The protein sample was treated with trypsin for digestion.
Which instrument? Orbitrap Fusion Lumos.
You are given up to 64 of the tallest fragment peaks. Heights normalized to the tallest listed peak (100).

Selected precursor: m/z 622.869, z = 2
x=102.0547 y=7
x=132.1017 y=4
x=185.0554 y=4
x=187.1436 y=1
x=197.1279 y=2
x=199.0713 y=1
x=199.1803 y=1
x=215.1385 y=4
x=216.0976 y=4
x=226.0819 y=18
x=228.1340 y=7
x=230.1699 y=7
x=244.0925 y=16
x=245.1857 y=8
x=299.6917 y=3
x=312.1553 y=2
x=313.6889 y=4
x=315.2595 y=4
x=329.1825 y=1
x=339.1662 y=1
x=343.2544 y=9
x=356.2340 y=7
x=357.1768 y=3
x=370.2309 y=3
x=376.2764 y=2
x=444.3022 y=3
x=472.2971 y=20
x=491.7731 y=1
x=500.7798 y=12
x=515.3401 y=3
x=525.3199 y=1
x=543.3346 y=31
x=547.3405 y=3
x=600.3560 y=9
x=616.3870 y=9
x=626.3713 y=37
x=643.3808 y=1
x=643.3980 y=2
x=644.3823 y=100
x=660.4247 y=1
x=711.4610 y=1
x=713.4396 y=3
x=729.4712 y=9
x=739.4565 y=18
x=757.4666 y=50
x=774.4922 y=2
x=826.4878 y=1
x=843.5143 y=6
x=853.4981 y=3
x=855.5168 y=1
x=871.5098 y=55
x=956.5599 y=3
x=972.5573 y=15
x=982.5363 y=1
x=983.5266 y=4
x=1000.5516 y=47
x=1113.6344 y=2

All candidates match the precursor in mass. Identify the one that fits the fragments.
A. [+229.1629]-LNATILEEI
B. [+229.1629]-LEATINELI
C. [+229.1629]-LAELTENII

Selected: B, [+229.1629]-LEATINELI. b and y ions that find a matching peak: 3 for A, 10 for B and 7 for C.

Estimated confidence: confident
Fragment assignments: b4 at 644.3823, b6 at 871.5098, b5 at 757.4666, b7 at 1000.5516, b4-H2O at 626.3713, b3 at 543.3346, b2 at 472.2971, b5-H2O at 739.4565, int. NE-H2O at 226.0819, int. NE at 244.0925, a7 at 972.5573, a5 at 729.4712, b1 at 343.2544, a4 at 616.3870, y2 at 245.1857, E immonium at 102.0547, int. IN at 228.1340, cleaved tag at 230.1699, a6 at 843.5143, int. NE-CO at 216.0976, int. TI at 215.1385, y1 at 132.1017, a1 at 315.2595, b7-NH3 at 983.5266, a3 at 515.3401, int. INE at 357.1768, a2 at 444.3022, b6-H2O at 853.4981, int. TI-H2O at 197.1279, b8 at 1113.6344, int. TIN at 329.1825, int. TI-CO at 187.1436, int. INE-H2O at 339.1662, b3-H2O at 525.3199, b7-H2O at 982.5363